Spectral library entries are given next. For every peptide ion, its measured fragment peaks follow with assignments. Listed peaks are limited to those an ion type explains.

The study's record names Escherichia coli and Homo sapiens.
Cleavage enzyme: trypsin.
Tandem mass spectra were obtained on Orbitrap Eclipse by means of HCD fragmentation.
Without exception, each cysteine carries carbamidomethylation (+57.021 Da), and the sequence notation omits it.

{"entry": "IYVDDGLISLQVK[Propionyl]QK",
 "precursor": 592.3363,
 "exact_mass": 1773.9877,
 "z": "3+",
 "MZ": [136.0756,886.5344,249.1599,686.4189,459.2928,558.3610,277.1547,129.1022,776.3818,147.1127,669.3950,799.5023,401.1667,663.2977,999.6166,258.1449,275.1715,286.1398,130.0863,284.1971,869.5083,288.0825,748.3874,329.1820,257.1610,412.2560,399.2238],
 "relInt": [100,93,65,60,57,57,43,40,29,29,29,27,26,24,20,18,18,16,14,14,13,12,11,11,10,9,9],
 "assignment": ["imm Y","y7","a2","y5","y3","y4","b2","y1-H2O","b7","y1","y5-NH3","y6","DDGL internal","b6","y8","y2-NH3","y2","DGL internal","y1-NH3","GLI internal","y7-NH3","DDG internal","a7","SLQ internal","y2-H2O","QVK[Propionyl] internal","DGLI internal"]}
Match probability: 90%

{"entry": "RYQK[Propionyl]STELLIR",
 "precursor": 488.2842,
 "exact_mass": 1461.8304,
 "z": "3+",
 "MZ": [514.3716,643.4137,175.1190,448.2305,401.2874,632.3515,744.4610,831.4924,288.2032,316.6797,949.4723,604.3569,719.3831,625.4036,271.1767,351.1906,701.3735,420.2354,320.1720,802.4203,820.4306,136.0757,360.1958,102.0549,691.3886,158.0925,813.4828,792.4347],
 "relInt": [100,81,75,70,65,61,59,38,36,30,26,25,22,17,14,13,12,12,12,12,11,11,10,10,10,8,7,7],
 "assignment": ["y4","y5","y1","b3","y3","b4","y6","y7","y2","b4 2+","b7","a4","b5","y5-H2O","y2-NH3","b5-H2O 2+","b5-H2O","a3","b2","b6-H2O","b6","imm Y","b5 2+","imm E","a5","y1-NH3","y7-H2O","a6"]}
Match probability: 90%